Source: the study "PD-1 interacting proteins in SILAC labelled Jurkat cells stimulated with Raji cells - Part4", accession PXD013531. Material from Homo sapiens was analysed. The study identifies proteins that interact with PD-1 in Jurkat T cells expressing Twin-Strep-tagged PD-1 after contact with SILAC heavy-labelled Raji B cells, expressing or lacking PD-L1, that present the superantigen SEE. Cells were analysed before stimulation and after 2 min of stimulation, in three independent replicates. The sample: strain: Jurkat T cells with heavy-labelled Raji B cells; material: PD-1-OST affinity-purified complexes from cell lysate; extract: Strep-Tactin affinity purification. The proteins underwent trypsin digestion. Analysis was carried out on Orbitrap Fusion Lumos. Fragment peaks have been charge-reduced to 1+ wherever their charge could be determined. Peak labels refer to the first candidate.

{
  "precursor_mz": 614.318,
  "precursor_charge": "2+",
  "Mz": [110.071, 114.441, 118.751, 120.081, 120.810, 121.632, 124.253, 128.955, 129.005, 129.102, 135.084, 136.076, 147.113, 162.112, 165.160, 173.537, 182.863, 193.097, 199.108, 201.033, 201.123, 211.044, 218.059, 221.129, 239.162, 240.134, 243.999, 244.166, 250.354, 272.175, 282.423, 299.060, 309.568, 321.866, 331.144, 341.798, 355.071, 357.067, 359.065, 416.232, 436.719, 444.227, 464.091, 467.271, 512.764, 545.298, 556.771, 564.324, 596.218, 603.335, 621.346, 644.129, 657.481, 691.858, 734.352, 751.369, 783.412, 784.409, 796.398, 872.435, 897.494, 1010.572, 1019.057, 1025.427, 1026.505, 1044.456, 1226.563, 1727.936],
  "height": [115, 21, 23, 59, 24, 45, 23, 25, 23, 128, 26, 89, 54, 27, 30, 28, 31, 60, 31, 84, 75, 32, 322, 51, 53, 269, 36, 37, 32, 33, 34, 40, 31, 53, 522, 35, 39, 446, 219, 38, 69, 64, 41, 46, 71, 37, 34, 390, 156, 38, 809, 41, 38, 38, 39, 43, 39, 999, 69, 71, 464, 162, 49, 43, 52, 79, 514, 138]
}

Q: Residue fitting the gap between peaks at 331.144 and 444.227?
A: Here the gap is 113.083, a match for leucine or isoleucine (L/I) with its residue mass of 113.084.

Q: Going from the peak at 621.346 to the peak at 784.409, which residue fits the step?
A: Difference 163.063, in line with tyrosine (Y) (residue mass 163.063).

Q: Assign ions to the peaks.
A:
784.409 → y8
621.346 → y7
331.144 → b3
897.494 → y9
564.324 → y6
218.059 → b2
1010.572 → y10
136.076 → imm(Y)
444.227 → b4
467.271 → y5
603.335 → y7-H2O
416.232 → a4

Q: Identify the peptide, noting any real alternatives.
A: GC(+57.02)LLYGPPGTGK(+8.01)
Estimated confidence: secure, 99%

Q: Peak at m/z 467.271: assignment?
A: The peak at m/z 467.271 is assigned to y5, which represents the last 5 residues (PGTGK), charge 1+.

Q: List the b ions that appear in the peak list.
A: b2, b3 and b4.